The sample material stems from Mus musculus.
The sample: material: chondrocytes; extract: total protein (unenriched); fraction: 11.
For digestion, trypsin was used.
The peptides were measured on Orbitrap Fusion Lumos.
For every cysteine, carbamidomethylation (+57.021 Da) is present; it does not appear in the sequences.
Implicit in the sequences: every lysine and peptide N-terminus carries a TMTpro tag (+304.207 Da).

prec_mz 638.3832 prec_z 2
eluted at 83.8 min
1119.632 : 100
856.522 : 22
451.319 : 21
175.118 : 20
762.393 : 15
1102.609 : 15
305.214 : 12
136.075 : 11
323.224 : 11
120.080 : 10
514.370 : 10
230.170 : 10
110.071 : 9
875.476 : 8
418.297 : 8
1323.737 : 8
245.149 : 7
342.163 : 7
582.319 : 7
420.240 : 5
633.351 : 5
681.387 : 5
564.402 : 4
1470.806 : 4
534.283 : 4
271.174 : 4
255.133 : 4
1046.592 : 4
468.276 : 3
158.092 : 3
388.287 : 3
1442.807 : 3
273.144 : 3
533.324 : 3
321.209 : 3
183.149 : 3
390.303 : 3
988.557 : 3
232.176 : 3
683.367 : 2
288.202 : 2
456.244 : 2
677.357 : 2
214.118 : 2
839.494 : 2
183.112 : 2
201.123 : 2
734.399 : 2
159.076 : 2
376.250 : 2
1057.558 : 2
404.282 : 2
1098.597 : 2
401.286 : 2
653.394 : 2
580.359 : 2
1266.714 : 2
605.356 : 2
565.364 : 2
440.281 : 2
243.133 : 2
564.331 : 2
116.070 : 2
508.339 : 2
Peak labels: 175.118 -> y1, 288.202 -> y2, 401.286 -> y3, 514.370 -> y4, 856.522 -> y7, 420.240 -> b1, 534.283 -> b2, 633.351 -> b3, 762.393 -> b4, 875.476 -> b5, 988.557 -> b6, 158.092 -> y1-NH3, 271.174 -> y2-NH3, 839.494 -> y7-NH3, 605.356 -> a3, 734.399 -> a4, 456.244 -> int(NVEL), 305.214 -> whole tag
Candidate: DNVELILR - 99%
Modified residues: only the fixed ones
Calculated monoisotopic mass: 1274.7519 Da
Intensity explained: 29%
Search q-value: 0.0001
Source protein: ARF GTPase-activating protein GIT2 (Git2, Q9JLQ2)
Taxon: Mus musculus
Order taken from the database: none